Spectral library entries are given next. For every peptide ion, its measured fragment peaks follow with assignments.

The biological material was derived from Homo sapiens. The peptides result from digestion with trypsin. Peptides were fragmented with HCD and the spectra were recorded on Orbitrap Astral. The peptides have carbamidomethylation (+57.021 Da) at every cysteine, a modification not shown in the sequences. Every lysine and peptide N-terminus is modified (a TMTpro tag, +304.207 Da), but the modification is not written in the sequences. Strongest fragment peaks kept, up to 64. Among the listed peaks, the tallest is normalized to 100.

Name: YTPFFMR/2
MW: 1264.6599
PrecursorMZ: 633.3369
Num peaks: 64
110.0711 25
112.0869 7 imm(R-NH3)
115.0865 8
120.0802 43 imm(F)
136.0746 12 imm(Y)
158.0929 9 y1-NH3
159.0919 16
174.0704 9
175.1184 56 y1
217.1341 14
230.1693 15
245.1278 28
247.1122 7
289.1335 13 y2-NH3
295.1432 7
304.2181 9
305.2141 14 tag ion
306.1605 11 y2
346.1734 10 internal TPF
392.1980 26 internal PFF
436.2010 12 y3-NH3
440.2829 11 a1
451.3206 10
468.2785 35 b1
557.2930 7
569.3234 53 b2
592.3492 8
624.2820 11
680.3219 37 y5-NH3
697.3459 29 y5
717.1085 9
739.3878 8
785.4473 9 a4
798.3926 14 y6
813.4468 24 b4
837.9534 8
852.4841 9
853.4530 8
915.4470 11
932.5192 9 a5
960.5071 8 b5
961.4722 11
972.2549 7
972.5085 12
991.7904 14
1006.5851 12
1036.5096 11
1060.5096 10
1064.5031 24
1066.5212 10
1088.5022 12
1090.5292 15
1091.5153 14
1093.5291 10
1103.5255 9
1104.5323 73
1107.5392 23
1108.5367 100
1110.5468 51
1136.5328 8
1168.0979 12
1188.0867 8
1222.2544 7
1285.2361 7
ID confidence: 95%

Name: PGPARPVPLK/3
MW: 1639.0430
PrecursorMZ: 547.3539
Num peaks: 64
110.0719 8
120.0812 19
136.0747 9
230.1701 15
233.1794 20
305.2155 20 tag ion
331.2329 18 y3++
358.6672 10
380.7689 8 y4++
418.2984 9
432.2546 19 b6-NH3++
440.7669 8 b6++
451.3193 15 y1
459.2893 25 b2
476.3082 25
532.0179 13
532.3439 11
532.6962 19
538.8350 9 b8++
550.9742 11
581.3755 17
588.3871 9
591.3835 9 y8++
595.3676 9 b9++
604.3806 14
641.0952 15
641.4103 100
641.7126 8
644.4079 10
661.4557 64 y3
667.2952 11
676.4330 18
696.9304 10
706.0768 11
725.4513 8
731.4525 31
731.9449 8
733.9563 15
734.4554 26
739.9589 69
740.4604 97
741.9619 49
742.4681 74
753.9548 14
755.9667 8
757.9268 32
766.4576 10 b5-NH3
772.7643 11
785.7422 9
803.9003 12
808.4664 15
811.9507 10
857.5780 15 y5
929.5511 8
954.9611 9
1015.5483 10
1252.7522 10
1315.7869 17
1317.7782 25
1319.7806 76
1321.7885 12
1323.8032 23
1329.8135 23
1331.8190 9
ID confidence: 99%

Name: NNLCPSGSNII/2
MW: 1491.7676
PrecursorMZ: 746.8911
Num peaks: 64
110.0715 33
136.0756 17
167.0813 10
200.1393 15
215.1380 7
233.1822 11
245.1868 8 y2
305.2149 18 tag ion
309.1017 7
311.1322 9
323.2289 10
323.6945 8
329.1450 10 internal PSGS
332.2090 8
348.2101 13
358.2032 10
397.1820 9
399.2363 14
425.1767 16
443.1870 26 internal PSGSN
454.1536 12
469.2228 9
486.2699 8
517.8474 8
519.3469 8
530.2746 18
533.3027 45 b2
549.2454 7
556.2712 23 internal PSGSNI
564.3599 8
569.7616 9
590.3685 7
604.3337 10
618.3877 23 a3
625.0807 11
646.3846 79 b3
653.4140 9
683.3885 8
697.3972 8
710.1262 14
728.8806 8
749.3267 7
778.4263 27
785.3733 9
792.9083 9
806.4141 100 b4
808.9120 8
826.4041 10
858.5324 7
864.0277 19
903.4613 7 b5
919.5414 8
930.8519 9
941.5359 10
966.4733 7
1023.2057 8
1136.5573 17
1138.0684 8
1157.9165 12
1177.6833 9
1300.6895 8
1335.7509 8
1448.6849 9
1448.8185 7
ID confidence: 98%

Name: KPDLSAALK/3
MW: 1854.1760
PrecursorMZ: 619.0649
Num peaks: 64
154.1501 9
230.1689 33
232.1772 10
233.1808 30
271.0915 10
296.1961 10
304.2292 9
305.2142 12 tag ion
343.1970 9 internal LSAA
354.7644 9
355.2644 20
369.2605 33 b1++
374.2173 10
388.2861 23
413.2014 12 internal PDLS
451.3179 100 y1
475.3008 41 b3++
504.6322 14
510.8047 19
531.8448 13 b4++
564.4039 22 y2
575.3586 43 b5++
575.3901 11
576.3843 25
580.3832 19
581.3970 11
582.3981 12
583.4104 16
604.0600 18
610.8794 28 b6++
613.0569 15 precursor-H2O+++
614.4078 11
635.4373 27 y3
646.4002 33 b7++
698.3599 10
702.9333 20 b8++
706.4910 15 y4
711.9454 10
746.4516 8
765.9541 10
791.9529 8
793.5131 14 y5
812.0237 9
813.5172 16
814.9390 10
847.5272 43
849.5048 10
850.5309 32
850.7268 9
856.7648 13
869.1463 23
888.5612 16
905.5603 13
906.5938 21 y6
949.5984 11 b3
961.5311 8
1117.6716 16
1118.6648 45 y8
1132.6741 9 b5-NH3
1532.9088 22
1534.9027 14
1540.9241 23
1542.9459 15
1546.9482 23
ID confidence: 99%

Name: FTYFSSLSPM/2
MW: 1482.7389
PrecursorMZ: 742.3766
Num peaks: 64
120.0803 41 imm(F)
136.0768 12 imm(Y)
157.0971 6
159.0906 6
173.1313 9
174.1527 6
201.1072 7
209.1027 7
217.1021 9
232.1750 10
233.1645 11
247.1104 100 y2
254.1466 6
256.1269 5
267.6676 12
283.1807 5
340.2281 12
358.7052 14
398.1652 11
433.2762 9
452.2825 36 b1
458.2633 6
470.1992 6
508.2805 6
510.2290 7
551.2887 9
553.3300 11 b2
578.1730 7
583.3835 21
596.8684 15
632.3251 8
664.1880 6
688.3963 6 a3
698.3863 7 b3-H2O
708.8562 9
714.3818 6
716.3919 34 b3
736.3618 5
738.9520 17
760.3848 6
783.8694 10
787.3750 5
787.4250 18
836.5438 8
852.3352 8
863.4581 7 b4
920.4841 9
932.4811 16 b5-H2O
984.5114 7
1001.5248 7
1015.4747 6
1019.6050 7
1031.5476 43
1034.5767 21
1036.5488 9
1037.5278 7 b6
1058.5841 7
1096.5889 6
1150.6022 8 b7
1196.6279 16
1237.6427 27 b8
1323.7257 7
1324.7357 8
1408.0007 29
ID confidence: 99%

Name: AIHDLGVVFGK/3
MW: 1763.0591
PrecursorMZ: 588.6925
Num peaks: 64
110.0711 24 imm(H)
120.0802 9 imm(F)
159.0910 2
171.1494 2
207.6428 3
219.1498 2
230.1691 3
233.1807 5
253.0928 8 internal HD
299.7008 2
305.2132 3 tag ion
313.1998 3
313.7012 17 b3++
321.2076 2
322.2130 2
335.2212 10
357.2151 3
366.1779 2 internal IHD
370.7118 8
371.2136 97 b4++
376.2505 10 b1
384.7401 3
405.2741 2
413.7604 5
423.1978 7 internal HDLG
427.7547 20 b5++
451.3192 9 y1
456.2661 100 b6++
461.3394 3 a2
469.1876 3
489.3346 36 b2
491.8035 16
507.3349 3
508.3044 3
508.3414 26 y2
532.3413 3
555.7828 2
558.3253 3
568.3840 2
571.0618 4
582.6450 4
626.3983 6 b3
655.4065 30 y3
661.8318 2
671.4038 2
672.8484 2
673.6186 3
679.9637 6
685.0652 2
698.1031 3
712.3919 2
717.8439 2
721.1473 3
741.4172 5 b4
754.4745 14 y4
783.3827 2
790.3992 3
800.6889 3
826.5241 2
849.4534 3
854.4843 2
907.0215 2
910.5617 4 y6
1186.1304 3
ID confidence: 99%